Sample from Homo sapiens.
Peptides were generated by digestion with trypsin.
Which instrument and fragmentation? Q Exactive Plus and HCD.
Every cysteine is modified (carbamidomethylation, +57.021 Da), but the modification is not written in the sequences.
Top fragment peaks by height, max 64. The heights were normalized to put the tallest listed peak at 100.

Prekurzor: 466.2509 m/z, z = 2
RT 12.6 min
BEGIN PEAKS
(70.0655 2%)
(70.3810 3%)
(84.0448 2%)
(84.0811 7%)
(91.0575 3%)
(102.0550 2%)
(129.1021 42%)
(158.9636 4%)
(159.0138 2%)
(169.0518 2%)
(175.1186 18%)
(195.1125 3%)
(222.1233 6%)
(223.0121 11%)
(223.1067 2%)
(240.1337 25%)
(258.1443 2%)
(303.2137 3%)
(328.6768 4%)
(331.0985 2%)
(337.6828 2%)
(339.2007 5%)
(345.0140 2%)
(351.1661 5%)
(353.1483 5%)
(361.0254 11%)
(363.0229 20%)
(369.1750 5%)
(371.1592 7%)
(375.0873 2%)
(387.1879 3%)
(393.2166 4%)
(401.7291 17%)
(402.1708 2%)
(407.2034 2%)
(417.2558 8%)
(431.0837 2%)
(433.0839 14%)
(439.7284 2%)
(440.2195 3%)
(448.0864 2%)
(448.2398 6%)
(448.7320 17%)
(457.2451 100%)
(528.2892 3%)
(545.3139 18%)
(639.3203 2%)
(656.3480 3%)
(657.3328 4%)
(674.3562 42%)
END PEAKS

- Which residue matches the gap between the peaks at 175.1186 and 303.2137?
  A residue mass of 128.0950, that of lysine (K), matches the observed gap of 128.0951.

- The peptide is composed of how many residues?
  The peptide is 7 residues long.

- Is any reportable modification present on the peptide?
  None.

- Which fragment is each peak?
  y1 +R at 175.1186 | y2 +K at 303.2137 | y3 +N at 417.2558 | y4 +Q at 545.3139 | y5 +E at 674.3562 | y5++ at 337.6828 | y6++ +K at 401.7291 | b2 +EK at 258.1443 | b3 +E at 387.1879 | y4-NH3 at 528.2892 | y5-H2O at 656.3480 | y5-NH3 at 657.3328 | y5-H2O++ at 328.6768 | y6-NH3++ at 393.2166 | b2-H2O at 240.1337 | b3-H2O at 369.1750 | a1 at 102.0550 | precursor-H2O++ at 457.2451 | E-H2O immonium at 84.0448 | K-NH3 immonium at 84.0811

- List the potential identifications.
  EKEQNKR
Confidence: almost certain

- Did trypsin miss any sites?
  2 skipped, after K2 and K6.

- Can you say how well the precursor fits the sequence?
  The mass error is -1.1 ppm, as the calculated m/z is 466.2514.

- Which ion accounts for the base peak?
  The peak at m/z 457.2451 belongs to precursor-H2O++, i.e. the whole peptide after loss of water.